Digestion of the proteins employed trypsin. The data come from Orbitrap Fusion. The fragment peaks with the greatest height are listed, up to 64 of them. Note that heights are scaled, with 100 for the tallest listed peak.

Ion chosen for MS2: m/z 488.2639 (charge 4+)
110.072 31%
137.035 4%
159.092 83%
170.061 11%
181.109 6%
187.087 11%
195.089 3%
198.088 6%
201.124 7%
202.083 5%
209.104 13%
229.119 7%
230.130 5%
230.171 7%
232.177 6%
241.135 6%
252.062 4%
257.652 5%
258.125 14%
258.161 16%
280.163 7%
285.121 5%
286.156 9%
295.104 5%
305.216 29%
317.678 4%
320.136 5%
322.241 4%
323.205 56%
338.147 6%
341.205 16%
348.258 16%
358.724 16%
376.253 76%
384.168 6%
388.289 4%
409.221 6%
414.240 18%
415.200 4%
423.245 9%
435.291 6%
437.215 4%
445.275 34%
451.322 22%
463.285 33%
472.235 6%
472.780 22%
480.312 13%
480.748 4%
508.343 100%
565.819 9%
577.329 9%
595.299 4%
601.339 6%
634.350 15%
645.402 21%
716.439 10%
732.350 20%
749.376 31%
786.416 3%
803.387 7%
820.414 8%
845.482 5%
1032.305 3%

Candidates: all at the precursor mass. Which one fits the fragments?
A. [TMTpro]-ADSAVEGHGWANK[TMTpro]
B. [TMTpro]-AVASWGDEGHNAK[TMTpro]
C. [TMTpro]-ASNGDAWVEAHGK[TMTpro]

Best fit: C
Per candidate, the matched b and y ions number 2 for A, 2 for B and 17 for C.

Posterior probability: 0.99
Peak identities:
110.07,imm(H)
159.09,imm(W)
181.11,internal AH-CO
195.09,internal HG
201.12,internal VE-CO
202.08,internal SN
209.10,internal AH
229.12,internal VE
230.13,internal AW-CO
258.13,internal AW
258.16,internal WV-CO
286.16,internal WV
305.22,tag ion
320.14,internal EAH-H2O
323.21,y(3)(2+)
338.15,internal EAH
348.26,a(1)
358.72,y(4)(2+)
376.25,b(1)
414.24,y(5)-H2O(2+)
415.20,internal WVE
423.25,y(5)(2+)
435.29,a(2)
437.22,internal VEAH
445.28,b(2)-H2O
451.32,y(1)
463.29,b(2)
472.78,y(6)(2+)
508.34,y(2)
565.82,y(7)(2+)
577.33,b(3)
601.34,y(8)(2+)
634.35,b(4)
645.40,y(3)
716.44,y(4)
732.35,b(5)-NH3
749.38,b(5)
803.39,b(6)-NH3
820.41,b(6)
845.48,y(5)